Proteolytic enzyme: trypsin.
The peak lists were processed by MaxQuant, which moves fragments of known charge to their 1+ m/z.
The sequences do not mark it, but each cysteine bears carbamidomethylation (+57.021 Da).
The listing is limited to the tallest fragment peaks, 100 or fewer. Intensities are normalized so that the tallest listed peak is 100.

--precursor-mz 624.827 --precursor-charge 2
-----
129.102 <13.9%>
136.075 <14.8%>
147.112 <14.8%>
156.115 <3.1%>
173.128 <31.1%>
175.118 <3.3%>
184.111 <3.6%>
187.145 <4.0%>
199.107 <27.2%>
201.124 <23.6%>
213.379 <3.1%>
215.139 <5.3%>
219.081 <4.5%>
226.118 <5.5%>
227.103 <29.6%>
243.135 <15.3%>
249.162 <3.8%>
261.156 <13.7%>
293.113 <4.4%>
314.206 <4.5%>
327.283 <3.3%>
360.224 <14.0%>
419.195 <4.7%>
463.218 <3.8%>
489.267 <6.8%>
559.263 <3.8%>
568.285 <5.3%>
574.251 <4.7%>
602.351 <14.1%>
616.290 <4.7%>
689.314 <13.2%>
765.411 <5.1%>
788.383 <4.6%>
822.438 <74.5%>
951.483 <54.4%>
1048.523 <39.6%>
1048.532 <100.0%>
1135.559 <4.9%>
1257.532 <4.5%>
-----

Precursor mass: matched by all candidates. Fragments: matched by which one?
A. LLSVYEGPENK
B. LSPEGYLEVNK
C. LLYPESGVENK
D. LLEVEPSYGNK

Best fit: B
b and y ions that find a matching peak: 5 for A, 12 for B, 5 for C and 4 for D.

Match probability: 0.99
Fragment assignments: 147.112 = y1, 261.156 = y2, 360.224 = y3, 489.267 = y4, 602.351 = y5, 765.411 = y6, 822.438 = y7, 951.483 = y8, 1048.532 = y9, 1135.559 = y10, 568.285 = y10++, 201.124 = b2, 129.102 = y1-H2O, 173.128 = a2, 199.107 = internal PE-CO, 215.139 = internal LE-CO, 227.103 = internal PE, 243.135 = internal LE, 463.218 = internal EGYL, 689.314 = internal PEGYLE, 136.075 = imm Y